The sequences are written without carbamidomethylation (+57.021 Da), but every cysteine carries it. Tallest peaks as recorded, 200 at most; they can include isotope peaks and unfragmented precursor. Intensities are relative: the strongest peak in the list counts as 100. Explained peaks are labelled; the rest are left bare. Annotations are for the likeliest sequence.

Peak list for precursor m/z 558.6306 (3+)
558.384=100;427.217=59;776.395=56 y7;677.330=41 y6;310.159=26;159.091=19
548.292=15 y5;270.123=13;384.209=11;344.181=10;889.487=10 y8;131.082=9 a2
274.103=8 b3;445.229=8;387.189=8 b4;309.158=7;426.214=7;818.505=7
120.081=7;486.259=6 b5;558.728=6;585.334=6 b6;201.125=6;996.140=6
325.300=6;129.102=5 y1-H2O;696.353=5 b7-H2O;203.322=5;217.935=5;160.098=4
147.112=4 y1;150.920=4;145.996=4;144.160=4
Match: SADLVVEAIVENMGVK [secure]
Chemical formula: C72H124N18O25S
Monoisotopic mass: 1672.8706 Da
Precursor error: -0.4 ppm
Share of listed intensity explained: 35%
Bonds covered: 9 of 15
Protein's organism: Trichoplusia ni
Neutral mass: 1672.870 Da
Order not fixed by the main ion series: S1-D3, E7-A8, N12-V15

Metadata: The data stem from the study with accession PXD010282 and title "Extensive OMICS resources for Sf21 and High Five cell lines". The study's record names Spodoptera frugiperda and Trichoplusia ni. Experimental condition: strain: High Five; material: cells; extract: tryptic peptides, high pH reversed-phase prefractionated; method: MaxQuant Andromeda peak list, HCD FTMS. Digest: trypsin. Note that fragments of known charge are reported as if singly charged.